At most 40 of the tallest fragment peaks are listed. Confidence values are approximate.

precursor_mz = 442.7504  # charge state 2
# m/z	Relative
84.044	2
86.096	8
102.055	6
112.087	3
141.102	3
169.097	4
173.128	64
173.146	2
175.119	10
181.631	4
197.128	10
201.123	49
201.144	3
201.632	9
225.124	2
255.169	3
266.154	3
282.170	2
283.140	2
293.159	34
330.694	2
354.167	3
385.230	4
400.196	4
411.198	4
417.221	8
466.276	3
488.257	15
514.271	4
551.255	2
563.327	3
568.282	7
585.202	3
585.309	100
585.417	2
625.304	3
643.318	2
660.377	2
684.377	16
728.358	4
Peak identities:
ion	m/z
y1 +R	175.119
y6	585.309
y6²⁺	293.159
y7 +V	684.377
b2 +LS	201.123
y6-NH3	568.282
a2	173.128
int AP-CO	141.102
int AP	169.097
Q-NH3 immonium	84.044
L/I immonium	86.096
R-NH3 immonium	112.087
Proposed peptide: LSVGQGAPR
Estimated confidence: 0.75

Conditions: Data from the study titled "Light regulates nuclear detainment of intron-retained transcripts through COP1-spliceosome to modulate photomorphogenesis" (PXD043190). Species of origin: Arabidopsis thaliana. Sample details: genotype: DCS1 overexpression (YFP tag); treatment: immunoprecipitation bait DCS1 (YFP tag). The protease used was trypsin. Which instrument and fragmentation? Orbitrap Fusion and HCD.